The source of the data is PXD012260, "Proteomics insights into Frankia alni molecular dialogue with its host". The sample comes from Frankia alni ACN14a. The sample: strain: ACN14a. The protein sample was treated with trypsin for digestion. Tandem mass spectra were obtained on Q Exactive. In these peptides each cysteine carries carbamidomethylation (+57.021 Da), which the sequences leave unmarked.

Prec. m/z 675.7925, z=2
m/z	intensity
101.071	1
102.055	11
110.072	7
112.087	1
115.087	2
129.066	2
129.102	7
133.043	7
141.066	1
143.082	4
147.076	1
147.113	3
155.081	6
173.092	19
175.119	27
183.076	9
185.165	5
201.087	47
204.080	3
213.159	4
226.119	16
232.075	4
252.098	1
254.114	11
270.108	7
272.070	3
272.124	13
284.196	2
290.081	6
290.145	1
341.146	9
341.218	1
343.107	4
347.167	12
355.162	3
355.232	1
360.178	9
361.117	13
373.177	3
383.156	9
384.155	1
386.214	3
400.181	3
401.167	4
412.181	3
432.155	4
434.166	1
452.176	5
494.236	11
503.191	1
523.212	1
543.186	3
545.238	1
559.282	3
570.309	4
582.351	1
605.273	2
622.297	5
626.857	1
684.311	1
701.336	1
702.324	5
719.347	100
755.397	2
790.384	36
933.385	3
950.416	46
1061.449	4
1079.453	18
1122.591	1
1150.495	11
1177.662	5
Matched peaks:
- y1, 175.119
- y2, 290.145
- y3, 347.167
- y4, 494.236
- y5, 622.297
- y6, 719.347
- y6(2+), 360.178
- y7, 790.384
- y8, 950.416
- y9, 1079.453
- y10, 1150.495
- b2, 201.087
- b3, 272.124
- b4, 401.167
- y5-NH3, 605.273
- y6-H2O, 701.336
- y6-NH3, 702.324
- y8-NH3, 933.385
- b2-H2O, 183.076
- b3-H2O, 254.114
- b4-H2O, 383.156
- b5-H2O, 543.186
- a1, 102.055
- a2, 173.092
- internal AA-CO, 115.087
- internal AA, 143.082
- internal CA-CO, 204.080
- internal PQ, 226.119
- internal CA, 232.075
- internal EC-H2O, 272.070
- internal EC, 290.081
- internal AEC-H2O, 343.107
- internal AEC, 361.117
- internal AAEC, 432.155
- internal PQFGD, 545.238
- imm Q, 101.071
- imm R-NH3, 112.087
- imm C(cam), 133.043
Best match: EAAECAPQFGDR (prob. 99%)
Mass error: +2.5 ppm; Explained intensity: 82%; Bonds covered: 10 of 11; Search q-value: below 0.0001; Source protein: Delta-aminolevulinic acid dehydratase (hemB, Q0RS14); Position in protein: 188-199; Order not fixed by the main ion series: E1-A2